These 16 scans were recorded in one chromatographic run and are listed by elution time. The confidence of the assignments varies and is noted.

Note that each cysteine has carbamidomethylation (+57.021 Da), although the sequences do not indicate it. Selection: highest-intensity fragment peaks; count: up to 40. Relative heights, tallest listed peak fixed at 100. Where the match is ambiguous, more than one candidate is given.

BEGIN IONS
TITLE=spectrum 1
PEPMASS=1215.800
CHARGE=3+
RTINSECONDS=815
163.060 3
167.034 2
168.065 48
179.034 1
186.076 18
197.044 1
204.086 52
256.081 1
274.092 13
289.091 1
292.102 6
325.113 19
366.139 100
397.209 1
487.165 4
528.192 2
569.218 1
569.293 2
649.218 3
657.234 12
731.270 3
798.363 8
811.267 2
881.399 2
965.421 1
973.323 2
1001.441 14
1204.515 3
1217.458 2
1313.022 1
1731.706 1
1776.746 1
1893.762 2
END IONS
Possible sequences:
* N(HexNAc7Hex7NeuAc1)DTASYK - 90%
Theoretical neutral mass: 3644.3763 Da | Neutral mass: 3644.378 Da | Order not shown by the fragments: N1-D2, T3-A4, S5-K7
Fragment assignments:
168.065 → oxonium HexNAc-2H2O
186.076 → oxonium HexNAc-H2O
204.086 → oxonium HexNAc
274.092 → oxonium NeuAc-H2O
292.102 → oxonium NeuAc
366.139 → oxonium HexHexNAc
397.209 → y_3
528.192 → oxonium Hex2HexNAc
569.293 → y_5
657.234 → oxonium HexHexNAcNeuAc
798.363 → Y0
1001.441 → Y1
1204.515 → Y2

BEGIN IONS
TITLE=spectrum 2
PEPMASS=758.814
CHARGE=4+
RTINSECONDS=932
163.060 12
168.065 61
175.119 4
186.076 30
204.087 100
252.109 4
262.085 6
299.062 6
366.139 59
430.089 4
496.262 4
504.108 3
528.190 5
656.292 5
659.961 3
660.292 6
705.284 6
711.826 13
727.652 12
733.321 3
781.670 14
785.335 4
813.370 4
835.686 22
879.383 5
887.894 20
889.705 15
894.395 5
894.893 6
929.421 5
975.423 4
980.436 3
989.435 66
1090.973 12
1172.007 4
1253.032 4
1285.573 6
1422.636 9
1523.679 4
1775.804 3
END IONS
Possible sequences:
* N(HexNAc3Hex4)HTHGACLVECPSHR - 90%
Theoretical neutral mass: 3031.2282 Da | Neutral mass: 3031.227 Da | Order not shown by the fragments: N1-H2, G5-V9, P12-H14
Fragment assignments:
168.065 → oxonium HexNAc-2H2O
175.119 → y_1
186.076 → oxonium HexNAc-H2O
204.087 → oxonium HexNAc
252.109 → b_2
366.139 → oxonium HexHexNAc
496.262 → y_4
528.190 → oxonium Hex2HexNAc
656.292 → y_5
659.961 → Y1^3+
660.292 → Y1^3+ 13C
711.826 → y_12^2+
727.652 → Y2^3+
781.670 → Y3^3+
785.335 → y_6
835.686 → Y4^3+
887.894 → Y0^2+
889.705 → Y5^3+
989.435 → Y1^2+
1090.973 → Y2^2+
1172.007 → Y3^2+
1253.032 → Y4^2+
1285.573 → y_11
1422.636 → y_12
1523.679 → y_13

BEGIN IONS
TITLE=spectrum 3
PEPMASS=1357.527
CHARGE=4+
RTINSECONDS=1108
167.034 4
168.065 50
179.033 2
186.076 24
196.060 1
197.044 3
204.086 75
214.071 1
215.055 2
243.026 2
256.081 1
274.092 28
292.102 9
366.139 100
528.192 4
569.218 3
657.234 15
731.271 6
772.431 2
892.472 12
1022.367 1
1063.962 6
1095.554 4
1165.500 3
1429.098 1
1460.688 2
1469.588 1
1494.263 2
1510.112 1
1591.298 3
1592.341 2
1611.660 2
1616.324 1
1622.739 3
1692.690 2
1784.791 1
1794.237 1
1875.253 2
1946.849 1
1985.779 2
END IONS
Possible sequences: unknown
Neutral mass: 5426.079 Da

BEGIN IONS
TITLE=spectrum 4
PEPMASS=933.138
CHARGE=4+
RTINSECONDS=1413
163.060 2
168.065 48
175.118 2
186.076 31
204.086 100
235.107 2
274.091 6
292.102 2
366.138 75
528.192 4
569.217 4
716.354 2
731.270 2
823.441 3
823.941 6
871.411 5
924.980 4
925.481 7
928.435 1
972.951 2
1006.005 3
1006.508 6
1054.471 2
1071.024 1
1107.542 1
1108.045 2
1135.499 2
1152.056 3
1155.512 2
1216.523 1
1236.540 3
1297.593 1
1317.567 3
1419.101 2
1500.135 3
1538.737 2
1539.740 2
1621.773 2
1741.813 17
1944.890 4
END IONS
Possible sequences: no confident match
Neutral mass: 3728.523 Da

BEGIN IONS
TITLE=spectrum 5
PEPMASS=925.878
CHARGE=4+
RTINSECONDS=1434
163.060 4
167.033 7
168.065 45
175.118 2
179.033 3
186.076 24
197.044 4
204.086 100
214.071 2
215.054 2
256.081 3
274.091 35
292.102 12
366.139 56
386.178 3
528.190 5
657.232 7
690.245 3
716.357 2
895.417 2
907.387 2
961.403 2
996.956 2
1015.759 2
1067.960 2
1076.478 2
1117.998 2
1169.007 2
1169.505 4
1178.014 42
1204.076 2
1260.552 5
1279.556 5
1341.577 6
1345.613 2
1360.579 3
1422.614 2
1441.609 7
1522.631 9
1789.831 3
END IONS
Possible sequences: unassigned
Neutral mass: 3699.483 Da

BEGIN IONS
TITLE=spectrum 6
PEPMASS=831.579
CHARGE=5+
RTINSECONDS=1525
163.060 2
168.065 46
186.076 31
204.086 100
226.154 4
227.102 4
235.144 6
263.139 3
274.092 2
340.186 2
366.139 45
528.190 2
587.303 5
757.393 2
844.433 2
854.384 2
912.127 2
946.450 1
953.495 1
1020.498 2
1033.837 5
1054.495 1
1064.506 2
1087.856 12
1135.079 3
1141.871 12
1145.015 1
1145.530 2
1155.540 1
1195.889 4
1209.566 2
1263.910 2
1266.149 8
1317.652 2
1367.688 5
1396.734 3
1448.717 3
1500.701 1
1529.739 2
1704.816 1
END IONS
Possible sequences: no confident match
Neutral mass: 4152.859 Da

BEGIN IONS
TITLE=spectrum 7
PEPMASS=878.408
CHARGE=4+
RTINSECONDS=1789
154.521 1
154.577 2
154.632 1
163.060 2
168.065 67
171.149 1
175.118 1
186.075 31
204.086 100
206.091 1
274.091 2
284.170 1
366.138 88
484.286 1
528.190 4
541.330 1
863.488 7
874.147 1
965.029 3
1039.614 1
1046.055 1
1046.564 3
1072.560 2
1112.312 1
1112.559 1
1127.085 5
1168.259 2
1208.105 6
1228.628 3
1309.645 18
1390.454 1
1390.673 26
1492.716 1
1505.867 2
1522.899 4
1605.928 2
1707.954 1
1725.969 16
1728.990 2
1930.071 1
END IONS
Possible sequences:
* VVTVAALGTN(HexNAc5Hex6)ISIHK - 90%
Theoretical neutral mass: 3509.6017 Da | Neutral mass: 3509.603 Da | Order not shown by the fragments: V1-A6, L7-I11, S12-I13, H14-K15
Fragment assignments:
168.065 → oxonium HexNAc-2H2O
171.149 → a_2
186.075 → oxonium HexNAc-H2O
204.086 → oxonium HexNAc
284.170 → y_2
366.138 → oxonium HexHexNAc
484.286 → y_4
528.190 → oxonium Hex2HexNAc
541.330 → b_6
863.488 → Y1^2+
965.029 → Y2^2+
1039.614 → b_11
1046.055 → Y3^2+
1046.564 → Y3^2+ 13C
1127.085 → Y4^2+
1208.105 → Y5^2+
1522.899 → Y0
1725.969 → Y1

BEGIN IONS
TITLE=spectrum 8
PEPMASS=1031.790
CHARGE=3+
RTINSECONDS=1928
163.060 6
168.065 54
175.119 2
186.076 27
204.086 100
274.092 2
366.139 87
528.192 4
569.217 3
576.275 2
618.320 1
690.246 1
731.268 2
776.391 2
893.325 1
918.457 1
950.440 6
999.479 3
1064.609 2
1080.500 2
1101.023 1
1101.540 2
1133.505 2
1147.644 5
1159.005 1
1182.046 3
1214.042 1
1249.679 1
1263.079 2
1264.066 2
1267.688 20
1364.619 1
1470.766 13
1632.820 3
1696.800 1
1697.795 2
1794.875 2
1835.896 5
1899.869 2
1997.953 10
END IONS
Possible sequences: unassigned
Neutral mass: 3092.348 Da

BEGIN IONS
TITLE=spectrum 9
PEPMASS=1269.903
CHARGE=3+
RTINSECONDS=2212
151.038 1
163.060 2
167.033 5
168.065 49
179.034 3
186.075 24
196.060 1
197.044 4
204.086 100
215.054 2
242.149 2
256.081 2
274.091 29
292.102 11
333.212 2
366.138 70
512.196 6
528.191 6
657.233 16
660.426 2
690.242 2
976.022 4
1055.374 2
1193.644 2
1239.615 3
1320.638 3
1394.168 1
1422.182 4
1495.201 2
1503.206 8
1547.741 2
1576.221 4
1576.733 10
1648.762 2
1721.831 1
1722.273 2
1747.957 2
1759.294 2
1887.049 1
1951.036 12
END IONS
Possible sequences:
* LQLSNGN(HexNAc4Hex5Fuc1NeuAc1)M(ox)TLTLLSVK - 90%
Theoretical neutral mass: 3806.6899 Da | Neutral mass: 3806.687 Da | Order not shown by the fragments: L1-Q2, L3-L10, T11-L13, S14-K16
Fragment assignments:
168.065 → oxonium HexNAc-2H2O
186.075 → oxonium HexNAc-H2O
204.086 → oxonium HexNAc
242.149 → b_2
274.091 → oxonium NeuAc-H2O
292.102 → oxonium NeuAc
333.212 → y_3
366.138 → oxonium HexHexNAc
512.196 → oxonium HexHexNAcFuc
528.191 → oxonium Hex2HexNAc
657.233 → oxonium HexHexNAcNeuAc
660.426 → y_6
976.022 → Y1^2+
1239.615 → Y4^2+
1320.638 → Y5^2+
1747.957 → Y0
1951.036 → Y1

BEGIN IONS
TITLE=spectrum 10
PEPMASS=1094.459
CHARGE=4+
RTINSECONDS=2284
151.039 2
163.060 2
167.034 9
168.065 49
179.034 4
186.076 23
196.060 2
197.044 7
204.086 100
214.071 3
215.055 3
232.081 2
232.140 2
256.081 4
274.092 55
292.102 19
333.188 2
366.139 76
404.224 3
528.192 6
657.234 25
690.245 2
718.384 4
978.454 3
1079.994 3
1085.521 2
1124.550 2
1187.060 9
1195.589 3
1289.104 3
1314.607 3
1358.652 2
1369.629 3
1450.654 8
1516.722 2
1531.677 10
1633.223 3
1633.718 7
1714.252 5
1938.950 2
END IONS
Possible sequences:
* ITPNNN(HexNAc4Hex5NeuAc2)GTYACFVSNLATGR - 90%
Theoretical neutral mass: 4373.7997 Da | Neutral mass: 4373.807 Da | Order not shown by the fragments: I1-T2, P3-N6, G7-T8, C11-V13, S14-L16, G19-R20
Fragment assignments:
168.065 → oxonium HexNAc-2H2O
186.076 → oxonium HexNAc-H2O
204.086 → oxonium HexNAc
232.140 → y_2
274.092 → oxonium NeuAc-H2O
292.102 → oxonium NeuAc
333.188 → y_3
366.139 → oxonium HexHexNAc
404.224 → y_4
528.192 → oxonium Hex2HexNAc
657.234 → oxonium HexHexNAcNeuAc
718.384 → y_7
978.454 → y_18^2+
1085.521 → Y0^2+
1124.550 → y_10
1187.060 → Y1^2+
1195.589 → y_11
1358.652 → y_12
1369.629 → Y3^2+
1450.654 → Y4^2+
1516.722 → y_14
1531.677 → Y5^2+

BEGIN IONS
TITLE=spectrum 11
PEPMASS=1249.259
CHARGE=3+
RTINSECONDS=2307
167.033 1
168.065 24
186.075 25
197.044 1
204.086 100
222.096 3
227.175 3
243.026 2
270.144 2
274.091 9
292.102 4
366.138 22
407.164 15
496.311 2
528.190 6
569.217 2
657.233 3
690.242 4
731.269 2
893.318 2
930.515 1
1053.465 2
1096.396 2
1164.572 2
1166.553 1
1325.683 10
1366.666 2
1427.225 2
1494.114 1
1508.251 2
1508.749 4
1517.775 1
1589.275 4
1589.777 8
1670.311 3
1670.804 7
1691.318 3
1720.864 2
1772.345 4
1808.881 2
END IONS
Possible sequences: none found
Neutral mass: 3744.755 Da

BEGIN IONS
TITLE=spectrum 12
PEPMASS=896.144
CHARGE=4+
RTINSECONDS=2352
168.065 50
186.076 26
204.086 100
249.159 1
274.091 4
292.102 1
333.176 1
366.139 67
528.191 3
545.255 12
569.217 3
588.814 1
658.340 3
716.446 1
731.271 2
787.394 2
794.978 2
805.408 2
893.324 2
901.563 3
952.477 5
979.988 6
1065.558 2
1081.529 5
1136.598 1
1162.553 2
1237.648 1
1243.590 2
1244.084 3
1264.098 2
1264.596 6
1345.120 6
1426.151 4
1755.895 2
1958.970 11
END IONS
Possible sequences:
* YLGNATAIFFLPDEGK carrying about 1826 Da of N-glycan of unsettled composition - 90%
Neutral mass: 3580.547 Da
Fragment assignments:
168.065 → oxonium HexNAc-2H2O
186.076 → oxonium HexNAc-H2O
204.086 → oxonium HexNAc
249.159 → a_2
333.176 → y_3
366.139 → oxonium HexHexNAc
528.191 → oxonium Hex2HexNAc
545.255 → y_5
658.340 → y_6
787.394 → b_8-NH3
805.408 → y_7
952.477 → y_8
979.988 → Y1^2+
1065.558 → y_9
1081.529 → b_10-NH3
1136.598 → y_10
1162.553 → Y3^2+
1237.648 → y_11
1243.590 → Y4^2+
1244.084 → Y4^2+ 13C
1755.895 → Y0
1958.970 → Y1

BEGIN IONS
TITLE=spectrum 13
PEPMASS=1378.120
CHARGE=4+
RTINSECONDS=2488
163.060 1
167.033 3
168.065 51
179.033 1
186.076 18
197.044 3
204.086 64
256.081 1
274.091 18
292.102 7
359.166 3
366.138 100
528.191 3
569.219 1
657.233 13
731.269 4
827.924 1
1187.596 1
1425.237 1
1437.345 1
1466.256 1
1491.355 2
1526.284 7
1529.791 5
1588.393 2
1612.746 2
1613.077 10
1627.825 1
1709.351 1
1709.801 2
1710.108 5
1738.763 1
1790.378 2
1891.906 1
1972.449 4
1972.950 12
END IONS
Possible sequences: no peptide assigned
Neutral mass: 5508.451 Da

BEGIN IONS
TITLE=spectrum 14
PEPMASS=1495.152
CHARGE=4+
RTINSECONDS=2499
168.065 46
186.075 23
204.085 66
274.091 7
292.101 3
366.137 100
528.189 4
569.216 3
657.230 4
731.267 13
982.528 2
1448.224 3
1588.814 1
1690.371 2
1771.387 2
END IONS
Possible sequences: no peptide assigned
Neutral mass: 5976.579 Da

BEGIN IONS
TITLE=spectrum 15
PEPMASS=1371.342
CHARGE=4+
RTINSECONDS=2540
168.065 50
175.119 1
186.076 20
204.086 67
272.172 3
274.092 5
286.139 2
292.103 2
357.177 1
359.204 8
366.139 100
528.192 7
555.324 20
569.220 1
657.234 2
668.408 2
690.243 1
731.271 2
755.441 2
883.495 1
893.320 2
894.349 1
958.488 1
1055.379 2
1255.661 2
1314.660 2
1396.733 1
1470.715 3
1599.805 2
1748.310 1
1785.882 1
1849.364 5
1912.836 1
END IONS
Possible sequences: no confident match
Neutral mass: 5481.339 Da

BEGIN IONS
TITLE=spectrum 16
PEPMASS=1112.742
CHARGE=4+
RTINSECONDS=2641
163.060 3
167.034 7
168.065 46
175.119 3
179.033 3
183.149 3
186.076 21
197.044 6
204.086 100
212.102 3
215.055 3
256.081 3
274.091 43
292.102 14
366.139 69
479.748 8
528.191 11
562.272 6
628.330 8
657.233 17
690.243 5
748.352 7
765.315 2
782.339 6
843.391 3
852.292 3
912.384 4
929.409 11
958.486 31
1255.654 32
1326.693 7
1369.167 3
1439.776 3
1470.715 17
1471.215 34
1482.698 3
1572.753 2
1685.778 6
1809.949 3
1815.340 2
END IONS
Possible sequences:
* NPNNDQVFPN(HexNAc3Hex5NeuAc1)GTLAPSIPIWGGSWR - 90%
Theoretical neutral mass: 4446.9385 Da | Neutral mass: 4446.939 Da | Order not shown by the fragments: N1-P2, N3-V7, P9-T12, P15-I17, P18-I19, G21-W24
Fragment assignments:
168.065 → oxonium HexNAc-2H2O
175.119 → y_1
186.076 → oxonium HexNAc-H2O
204.086 → oxonium HexNAc
212.102 → b_2
274.091 → oxonium NeuAc-H2O
292.102 → oxonium NeuAc
366.139 → oxonium HexHexNAc
479.748 → y_8^2+
528.191 → oxonium Hex2HexNAc
562.272 → y_5
628.330 → y_11^2+
657.233 → oxonium HexHexNAcNeuAc
748.352 → y_6
765.315 → b_7-NH3
782.339 → b_7
912.384 → b_8-NH3
929.409 → b_8
958.486 → y_8
1255.654 → y_11
1326.693 → y_12
1369.167 → Y0^2+
1439.776 → y_13
1470.715 → Y1^2+
1471.215 → Y1^2+ 13C
1482.698 → b_14
1815.340 → Y5^2+

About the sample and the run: Proteolysis was carried out with trypsin. The fragmentation method was HCD.